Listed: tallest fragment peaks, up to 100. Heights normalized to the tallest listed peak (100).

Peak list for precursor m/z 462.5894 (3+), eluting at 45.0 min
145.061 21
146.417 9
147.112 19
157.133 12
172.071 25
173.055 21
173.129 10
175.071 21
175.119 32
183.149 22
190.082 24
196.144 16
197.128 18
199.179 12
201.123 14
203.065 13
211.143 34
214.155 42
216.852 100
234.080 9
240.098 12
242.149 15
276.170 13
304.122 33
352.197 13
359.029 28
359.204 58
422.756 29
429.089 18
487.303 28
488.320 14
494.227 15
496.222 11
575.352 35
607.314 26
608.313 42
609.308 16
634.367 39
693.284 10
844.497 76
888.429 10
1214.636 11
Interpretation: DGQQIPLFKPSR (confidence 0.99)
Formula: C62H100N18O18
Bond coverage: 6 of 11
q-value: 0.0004
Organism: Bos taurus
Measured neutral mass: 1384.746 Da
Order taken from the database: D1-G2, Q3-I5, P6-L7, P10-S11
Interpreted peaks:
m/z 175.119: y1
m/z 359.204: y3
m/z 487.303: y4
m/z 634.367: y5
m/z 844.497: y7
m/z 422.756: y7++
m/z 173.055: b2
m/z 145.061: a2

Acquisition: Sampled organism(s): Bos taurus. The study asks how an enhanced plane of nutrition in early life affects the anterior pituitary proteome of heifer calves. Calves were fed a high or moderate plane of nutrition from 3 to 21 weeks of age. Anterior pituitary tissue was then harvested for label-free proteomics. The sample: material: anterior pituitary; treatment: high plane of nutrition; time: 21 weeks of age. Protease: trypsin. The measurements used Q Exactive HF as the mass spectrometer and HCD for fragmentation.